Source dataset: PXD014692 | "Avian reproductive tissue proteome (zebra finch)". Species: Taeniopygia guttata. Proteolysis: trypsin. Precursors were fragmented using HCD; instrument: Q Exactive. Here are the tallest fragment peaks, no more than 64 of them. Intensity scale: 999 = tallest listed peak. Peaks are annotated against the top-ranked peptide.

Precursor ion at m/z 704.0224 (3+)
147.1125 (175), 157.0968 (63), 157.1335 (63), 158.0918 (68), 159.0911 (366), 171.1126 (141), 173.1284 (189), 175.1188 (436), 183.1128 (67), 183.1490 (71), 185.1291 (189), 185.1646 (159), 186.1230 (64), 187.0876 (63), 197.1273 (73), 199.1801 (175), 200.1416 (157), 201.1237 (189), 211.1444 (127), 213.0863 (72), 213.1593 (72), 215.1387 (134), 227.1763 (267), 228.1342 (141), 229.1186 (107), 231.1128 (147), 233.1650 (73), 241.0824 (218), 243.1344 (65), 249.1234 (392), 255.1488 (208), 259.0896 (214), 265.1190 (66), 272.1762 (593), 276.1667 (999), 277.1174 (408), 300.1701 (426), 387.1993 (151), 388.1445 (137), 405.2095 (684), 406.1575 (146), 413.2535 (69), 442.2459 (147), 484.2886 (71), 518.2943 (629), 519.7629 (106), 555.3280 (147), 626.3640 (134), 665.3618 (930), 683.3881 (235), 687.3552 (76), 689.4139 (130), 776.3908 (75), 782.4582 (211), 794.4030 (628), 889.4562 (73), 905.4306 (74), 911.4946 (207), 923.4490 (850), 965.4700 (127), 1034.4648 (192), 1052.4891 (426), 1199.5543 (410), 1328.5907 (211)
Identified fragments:
m/z 175.12: y1
m/z 276.17: y2
m/z 405.21: y3
m/z 518.29: y4
m/z 665.36: y5
m/z 794.40: y6
m/z 923.45: y7
m/z 1052.49: y8
m/z 1199.55: y9
m/z 1328.59: y10
m/z 300.17: b2
m/z 413.25: b3
m/z 484.29: b4
m/z 555.33: b5
m/z 626.36: b6
m/z 683.39: b7
m/z 782.46: b8
m/z 911.49: b9
m/z 158.09: y1-NH3
m/z 387.20: y3-H2O
m/z 776.39: y6-H2O
m/z 905.43: y7-H2O
m/z 272.18: a2
m/z 157.10: internal-GV
m/z 157.13: internal-LA-CO
m/z 185.13: internal-LA
m/z 199.18: internal-LL-CO
m/z 201.12: internal-VE-CO
m/z 215.14: internal-LE-CO
m/z 227.18: internal-LL
m/z 228.13: internal-AGV
m/z 229.12: internal-VE
m/z 243.13: internal-LE
m/z 249.12: internal-EF-CO
m/z 277.12: internal-EF
m/z 406.16: internal-EFE
m/z 159.09: imm. W
Rank 1: WLLAAAGVEFEEEFLETR
Confidence in the match: high
Chemical formula: C98H144N22O30
Calculated monoisotopic mass: 2109.0419 Da
Mass error: +1.7 ppm
Cleavages seen: 16 of 17
Measured neutral mass: 2109.045 Da